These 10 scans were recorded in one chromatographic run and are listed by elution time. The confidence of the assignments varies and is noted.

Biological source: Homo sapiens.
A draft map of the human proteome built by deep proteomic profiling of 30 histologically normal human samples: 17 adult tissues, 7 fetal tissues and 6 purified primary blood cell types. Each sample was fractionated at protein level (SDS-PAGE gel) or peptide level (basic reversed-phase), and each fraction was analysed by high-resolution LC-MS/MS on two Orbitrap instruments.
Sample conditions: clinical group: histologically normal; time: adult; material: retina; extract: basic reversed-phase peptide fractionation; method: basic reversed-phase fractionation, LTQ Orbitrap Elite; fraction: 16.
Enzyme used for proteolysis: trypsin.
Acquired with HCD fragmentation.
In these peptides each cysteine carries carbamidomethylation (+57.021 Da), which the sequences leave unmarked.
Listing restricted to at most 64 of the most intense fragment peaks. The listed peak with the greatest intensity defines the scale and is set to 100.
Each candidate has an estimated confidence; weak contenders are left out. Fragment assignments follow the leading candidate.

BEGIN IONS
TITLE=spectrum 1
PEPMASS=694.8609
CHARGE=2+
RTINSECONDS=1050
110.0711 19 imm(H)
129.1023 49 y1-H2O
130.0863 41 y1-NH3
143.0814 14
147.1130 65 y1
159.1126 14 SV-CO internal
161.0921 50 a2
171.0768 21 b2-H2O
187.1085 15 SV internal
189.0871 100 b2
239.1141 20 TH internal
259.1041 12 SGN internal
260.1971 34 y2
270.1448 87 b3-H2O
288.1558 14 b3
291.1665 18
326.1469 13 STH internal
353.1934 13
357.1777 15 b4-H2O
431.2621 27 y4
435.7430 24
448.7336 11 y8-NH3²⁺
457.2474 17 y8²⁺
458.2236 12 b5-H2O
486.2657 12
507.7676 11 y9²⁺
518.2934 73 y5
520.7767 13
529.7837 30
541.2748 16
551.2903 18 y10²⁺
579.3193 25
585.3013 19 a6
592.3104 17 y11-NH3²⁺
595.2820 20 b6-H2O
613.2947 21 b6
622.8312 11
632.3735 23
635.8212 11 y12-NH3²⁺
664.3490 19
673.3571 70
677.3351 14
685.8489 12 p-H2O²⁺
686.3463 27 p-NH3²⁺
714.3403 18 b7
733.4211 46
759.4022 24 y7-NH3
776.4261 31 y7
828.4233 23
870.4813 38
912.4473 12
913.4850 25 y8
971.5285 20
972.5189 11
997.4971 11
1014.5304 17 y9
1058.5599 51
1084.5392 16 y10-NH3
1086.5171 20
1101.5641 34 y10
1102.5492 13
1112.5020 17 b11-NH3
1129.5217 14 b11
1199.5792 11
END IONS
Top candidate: TSVSTHTR(cit)SGNLK
Confidence: very likely
Other possibilities: TSVSTHTRSGN(deam)LK [long shot]
These differ only in where the modification sits.

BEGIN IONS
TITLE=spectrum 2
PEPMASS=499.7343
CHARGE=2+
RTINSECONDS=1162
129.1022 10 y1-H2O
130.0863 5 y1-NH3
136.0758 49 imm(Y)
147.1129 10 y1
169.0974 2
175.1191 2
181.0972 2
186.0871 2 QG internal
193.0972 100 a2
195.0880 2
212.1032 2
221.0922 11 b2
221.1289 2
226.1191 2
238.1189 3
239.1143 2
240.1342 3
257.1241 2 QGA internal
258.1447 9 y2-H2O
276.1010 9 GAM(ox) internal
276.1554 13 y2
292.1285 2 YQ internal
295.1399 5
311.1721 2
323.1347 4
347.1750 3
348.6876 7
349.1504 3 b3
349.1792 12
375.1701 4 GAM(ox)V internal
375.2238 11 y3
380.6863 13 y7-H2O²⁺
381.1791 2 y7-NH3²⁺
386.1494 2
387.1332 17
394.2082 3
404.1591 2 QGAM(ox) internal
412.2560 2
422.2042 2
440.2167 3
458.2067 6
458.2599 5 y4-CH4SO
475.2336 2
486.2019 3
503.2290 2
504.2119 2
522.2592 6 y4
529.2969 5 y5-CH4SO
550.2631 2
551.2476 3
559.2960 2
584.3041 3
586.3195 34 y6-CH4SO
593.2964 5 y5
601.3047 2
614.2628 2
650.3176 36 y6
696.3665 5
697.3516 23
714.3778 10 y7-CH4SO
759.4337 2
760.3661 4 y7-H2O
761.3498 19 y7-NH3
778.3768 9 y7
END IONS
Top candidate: GYQGAM(ox)VEK
Confidence: near certain

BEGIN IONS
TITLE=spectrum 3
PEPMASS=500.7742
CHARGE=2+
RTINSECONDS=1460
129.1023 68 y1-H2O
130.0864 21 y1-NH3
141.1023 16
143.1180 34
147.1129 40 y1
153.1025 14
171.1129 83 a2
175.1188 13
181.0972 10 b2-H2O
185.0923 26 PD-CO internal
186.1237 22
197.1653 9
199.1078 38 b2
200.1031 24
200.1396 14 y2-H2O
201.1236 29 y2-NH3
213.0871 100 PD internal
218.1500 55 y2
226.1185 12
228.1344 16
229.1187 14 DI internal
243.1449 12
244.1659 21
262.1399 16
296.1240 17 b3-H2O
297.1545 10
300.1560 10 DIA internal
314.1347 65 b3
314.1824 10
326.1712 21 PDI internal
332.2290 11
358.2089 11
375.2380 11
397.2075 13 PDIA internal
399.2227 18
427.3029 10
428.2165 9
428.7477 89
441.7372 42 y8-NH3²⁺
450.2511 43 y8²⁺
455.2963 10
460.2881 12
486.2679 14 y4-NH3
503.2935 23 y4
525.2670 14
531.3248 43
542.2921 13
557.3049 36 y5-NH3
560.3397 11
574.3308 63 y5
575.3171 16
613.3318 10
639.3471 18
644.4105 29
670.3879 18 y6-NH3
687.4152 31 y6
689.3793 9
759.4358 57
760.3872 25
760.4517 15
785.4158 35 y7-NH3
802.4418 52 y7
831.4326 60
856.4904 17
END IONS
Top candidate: TPDIAQ(deam)RAK
Confidence: likely
Other possibilities: TPDIAQR(cit)AK [long shot]
These differ only in where the modification sits.

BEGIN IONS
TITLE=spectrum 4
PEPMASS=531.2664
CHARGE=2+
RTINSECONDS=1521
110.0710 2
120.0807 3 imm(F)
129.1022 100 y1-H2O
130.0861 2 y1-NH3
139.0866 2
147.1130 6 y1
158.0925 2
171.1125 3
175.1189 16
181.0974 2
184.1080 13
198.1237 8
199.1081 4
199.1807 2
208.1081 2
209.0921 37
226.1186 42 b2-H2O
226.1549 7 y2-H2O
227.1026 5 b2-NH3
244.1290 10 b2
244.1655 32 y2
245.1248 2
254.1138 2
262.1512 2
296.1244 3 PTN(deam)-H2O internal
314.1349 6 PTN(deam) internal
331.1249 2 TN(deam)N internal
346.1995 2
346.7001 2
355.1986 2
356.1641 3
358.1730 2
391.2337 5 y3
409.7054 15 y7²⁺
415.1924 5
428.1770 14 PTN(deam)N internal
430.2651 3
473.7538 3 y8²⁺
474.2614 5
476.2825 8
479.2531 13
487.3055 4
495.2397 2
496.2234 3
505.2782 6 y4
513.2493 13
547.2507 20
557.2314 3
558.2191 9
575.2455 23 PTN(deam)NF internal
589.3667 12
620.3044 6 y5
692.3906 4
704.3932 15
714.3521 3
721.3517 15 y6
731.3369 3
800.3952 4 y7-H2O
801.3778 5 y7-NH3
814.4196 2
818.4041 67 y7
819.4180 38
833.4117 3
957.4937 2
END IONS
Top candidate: DKPTN(deam)NFPK
Confidence: very likely

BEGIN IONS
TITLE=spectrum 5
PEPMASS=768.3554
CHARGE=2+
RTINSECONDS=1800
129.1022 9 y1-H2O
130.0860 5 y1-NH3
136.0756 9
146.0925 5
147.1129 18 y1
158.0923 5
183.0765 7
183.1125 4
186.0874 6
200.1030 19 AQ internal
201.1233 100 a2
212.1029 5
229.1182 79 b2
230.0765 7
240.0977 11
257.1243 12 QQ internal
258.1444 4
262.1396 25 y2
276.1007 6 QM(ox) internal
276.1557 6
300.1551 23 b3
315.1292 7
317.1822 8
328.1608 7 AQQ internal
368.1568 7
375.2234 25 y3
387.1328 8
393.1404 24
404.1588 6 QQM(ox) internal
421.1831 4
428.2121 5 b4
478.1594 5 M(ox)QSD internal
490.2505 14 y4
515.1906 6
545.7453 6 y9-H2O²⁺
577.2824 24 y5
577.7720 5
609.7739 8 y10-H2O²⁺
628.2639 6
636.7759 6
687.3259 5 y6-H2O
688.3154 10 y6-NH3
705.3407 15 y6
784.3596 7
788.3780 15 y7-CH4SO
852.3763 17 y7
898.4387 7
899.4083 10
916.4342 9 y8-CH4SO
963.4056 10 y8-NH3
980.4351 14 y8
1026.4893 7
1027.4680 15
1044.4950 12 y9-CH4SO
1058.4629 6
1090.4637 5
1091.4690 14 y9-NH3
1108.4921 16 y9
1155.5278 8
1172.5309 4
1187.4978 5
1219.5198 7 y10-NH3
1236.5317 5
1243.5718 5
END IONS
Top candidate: DLAQQQM(ox)QSDLDK
Confidence: near certain

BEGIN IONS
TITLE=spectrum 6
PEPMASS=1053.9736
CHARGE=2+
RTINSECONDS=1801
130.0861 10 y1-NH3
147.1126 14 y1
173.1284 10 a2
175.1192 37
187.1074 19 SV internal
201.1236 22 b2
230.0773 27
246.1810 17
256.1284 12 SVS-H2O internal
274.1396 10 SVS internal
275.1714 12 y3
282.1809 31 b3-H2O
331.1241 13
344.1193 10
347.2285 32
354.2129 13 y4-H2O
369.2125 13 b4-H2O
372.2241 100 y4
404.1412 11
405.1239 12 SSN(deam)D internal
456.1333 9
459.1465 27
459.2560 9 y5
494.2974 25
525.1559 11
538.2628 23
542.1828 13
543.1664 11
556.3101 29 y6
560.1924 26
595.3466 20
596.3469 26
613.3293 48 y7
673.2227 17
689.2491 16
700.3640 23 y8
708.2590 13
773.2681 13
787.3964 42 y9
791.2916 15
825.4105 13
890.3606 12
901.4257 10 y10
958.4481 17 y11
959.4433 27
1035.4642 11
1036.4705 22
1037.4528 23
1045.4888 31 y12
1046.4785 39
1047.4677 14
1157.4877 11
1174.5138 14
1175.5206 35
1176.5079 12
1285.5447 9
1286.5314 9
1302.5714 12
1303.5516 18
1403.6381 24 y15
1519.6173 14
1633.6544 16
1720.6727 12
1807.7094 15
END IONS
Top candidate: LSVSSN(deam)DTQESGNSSGPSPGAK
Confidence: likely
Other possibilities: LSVSSNDTQESGN(deam)SSGPSPGAK [long shot]
These differ only in where the modification sits.

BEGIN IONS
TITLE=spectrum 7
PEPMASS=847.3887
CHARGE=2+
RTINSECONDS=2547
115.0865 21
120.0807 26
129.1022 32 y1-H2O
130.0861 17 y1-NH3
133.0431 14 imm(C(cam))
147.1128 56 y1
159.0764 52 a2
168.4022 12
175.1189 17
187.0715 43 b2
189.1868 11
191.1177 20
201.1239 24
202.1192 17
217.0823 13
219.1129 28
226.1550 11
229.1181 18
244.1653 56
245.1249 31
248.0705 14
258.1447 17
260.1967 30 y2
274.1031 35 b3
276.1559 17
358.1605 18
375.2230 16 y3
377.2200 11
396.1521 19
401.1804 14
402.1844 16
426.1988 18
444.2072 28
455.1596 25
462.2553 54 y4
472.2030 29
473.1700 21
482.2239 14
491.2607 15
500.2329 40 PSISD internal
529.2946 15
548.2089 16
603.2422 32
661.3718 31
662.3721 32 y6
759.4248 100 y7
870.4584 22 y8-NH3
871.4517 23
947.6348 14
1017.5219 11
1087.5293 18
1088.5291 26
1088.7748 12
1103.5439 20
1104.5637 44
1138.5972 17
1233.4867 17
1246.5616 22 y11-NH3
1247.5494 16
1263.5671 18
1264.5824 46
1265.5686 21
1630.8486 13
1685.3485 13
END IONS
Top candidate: DASR(cit)CSEQPSISDIK
Confidence: likely
Other possibilities: DASRCSEQ(deam)PSISDIK [long shot]
These differ only in where the modification sits.

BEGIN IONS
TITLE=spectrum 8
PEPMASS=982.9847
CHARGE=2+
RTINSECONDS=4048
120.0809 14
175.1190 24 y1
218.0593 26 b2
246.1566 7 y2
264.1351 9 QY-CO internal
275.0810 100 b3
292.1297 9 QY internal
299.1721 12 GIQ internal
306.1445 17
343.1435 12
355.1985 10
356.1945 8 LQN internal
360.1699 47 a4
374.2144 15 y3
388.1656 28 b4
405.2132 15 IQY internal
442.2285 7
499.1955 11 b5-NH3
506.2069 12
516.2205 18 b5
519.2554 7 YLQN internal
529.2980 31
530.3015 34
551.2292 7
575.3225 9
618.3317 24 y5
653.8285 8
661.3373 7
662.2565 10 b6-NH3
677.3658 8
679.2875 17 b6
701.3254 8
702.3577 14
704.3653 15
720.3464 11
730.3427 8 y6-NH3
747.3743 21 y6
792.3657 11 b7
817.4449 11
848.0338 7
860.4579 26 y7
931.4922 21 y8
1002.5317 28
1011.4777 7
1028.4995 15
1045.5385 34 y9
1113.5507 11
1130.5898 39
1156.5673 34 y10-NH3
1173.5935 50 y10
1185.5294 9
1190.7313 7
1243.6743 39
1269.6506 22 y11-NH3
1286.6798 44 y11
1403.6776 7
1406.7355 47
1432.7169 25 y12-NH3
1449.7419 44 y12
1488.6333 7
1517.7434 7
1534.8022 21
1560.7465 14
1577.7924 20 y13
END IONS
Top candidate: CGGIQYLQNAIESR(cit)QAR
Confidence: near certain

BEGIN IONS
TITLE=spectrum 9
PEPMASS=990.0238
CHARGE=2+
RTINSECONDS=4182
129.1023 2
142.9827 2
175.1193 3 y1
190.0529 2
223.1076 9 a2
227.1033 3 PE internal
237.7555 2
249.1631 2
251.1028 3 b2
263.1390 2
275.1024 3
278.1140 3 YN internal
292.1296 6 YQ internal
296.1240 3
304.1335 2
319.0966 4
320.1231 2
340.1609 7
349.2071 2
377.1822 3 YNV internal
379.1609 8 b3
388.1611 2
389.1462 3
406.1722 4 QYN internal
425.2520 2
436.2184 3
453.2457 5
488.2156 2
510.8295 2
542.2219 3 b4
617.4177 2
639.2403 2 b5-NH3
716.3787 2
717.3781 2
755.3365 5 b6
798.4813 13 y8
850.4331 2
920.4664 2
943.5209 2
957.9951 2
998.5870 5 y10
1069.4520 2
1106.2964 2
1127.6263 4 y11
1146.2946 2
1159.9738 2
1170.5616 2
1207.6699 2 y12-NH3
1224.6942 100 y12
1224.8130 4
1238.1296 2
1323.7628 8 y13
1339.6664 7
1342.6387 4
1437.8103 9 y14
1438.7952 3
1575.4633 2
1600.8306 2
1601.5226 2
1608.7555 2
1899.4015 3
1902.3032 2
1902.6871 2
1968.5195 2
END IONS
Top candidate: SYQYNVPESLPVASVVAR
Confidence: very likely

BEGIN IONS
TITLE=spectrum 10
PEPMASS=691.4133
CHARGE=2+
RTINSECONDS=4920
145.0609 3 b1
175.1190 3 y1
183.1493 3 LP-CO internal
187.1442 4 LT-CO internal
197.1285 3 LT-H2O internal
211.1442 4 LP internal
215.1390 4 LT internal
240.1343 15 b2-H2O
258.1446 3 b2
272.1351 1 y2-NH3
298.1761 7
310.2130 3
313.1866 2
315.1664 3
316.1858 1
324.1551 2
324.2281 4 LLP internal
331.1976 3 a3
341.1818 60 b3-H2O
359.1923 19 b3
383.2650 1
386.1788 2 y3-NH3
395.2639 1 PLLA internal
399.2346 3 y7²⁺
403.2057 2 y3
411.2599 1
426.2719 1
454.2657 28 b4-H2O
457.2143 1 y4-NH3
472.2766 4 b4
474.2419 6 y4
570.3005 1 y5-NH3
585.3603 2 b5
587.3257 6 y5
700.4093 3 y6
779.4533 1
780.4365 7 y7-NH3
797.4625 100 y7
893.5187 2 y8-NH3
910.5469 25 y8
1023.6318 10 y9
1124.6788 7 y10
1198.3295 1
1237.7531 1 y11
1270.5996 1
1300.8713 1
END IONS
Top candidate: (carb)-TLTLLPLLANNR
Confidence: near certain